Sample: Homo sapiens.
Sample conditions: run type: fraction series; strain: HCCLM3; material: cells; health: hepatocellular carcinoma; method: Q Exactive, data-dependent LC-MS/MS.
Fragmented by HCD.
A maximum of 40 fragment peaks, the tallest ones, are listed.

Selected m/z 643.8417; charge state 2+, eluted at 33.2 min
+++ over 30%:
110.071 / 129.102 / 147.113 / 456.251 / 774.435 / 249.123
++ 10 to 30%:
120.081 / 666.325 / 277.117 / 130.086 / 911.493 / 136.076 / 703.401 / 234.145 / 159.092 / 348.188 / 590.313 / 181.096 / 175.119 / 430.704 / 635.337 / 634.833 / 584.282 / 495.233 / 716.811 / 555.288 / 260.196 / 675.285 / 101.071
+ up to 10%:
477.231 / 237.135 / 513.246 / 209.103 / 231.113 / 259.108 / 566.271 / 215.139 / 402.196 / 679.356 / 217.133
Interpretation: EFVHALLENSK [99%]
Mods: none | Elemental formula: C58H91N15O18 | Precursor mass error: +1.7 ppm | Explained intensity: 75% | Bond coverage: 9 of 10 | Precursor neutral mass: 1285.669 Da
Ions assigned: imm(H) at 110.071 | imm(F) at 120.081 | y1-H2O at 129.102 | y1-NH3 at 130.086 | y1 at 147.113 | HA internal at 209.103 | y2 at 234.145 | VH internal at 237.135 | a2 at 249.123 | b2-H2O at 259.108 | b2 at 277.117 | y3 at 348.188 | y8 2+ at 456.251 | y4 at 477.231 | b4-H2O at 495.233 | b4 at 513.246 | b5-H2O at 566.271 | b5 at 584.282 | y5 at 590.313 | parent-H2O 2+ at 634.833 | parent-H2O 2+ M+1 at 635.337 | b6-H2O at 679.356 | y6 at 703.401 | y7 at 774.435 | y8 at 911.493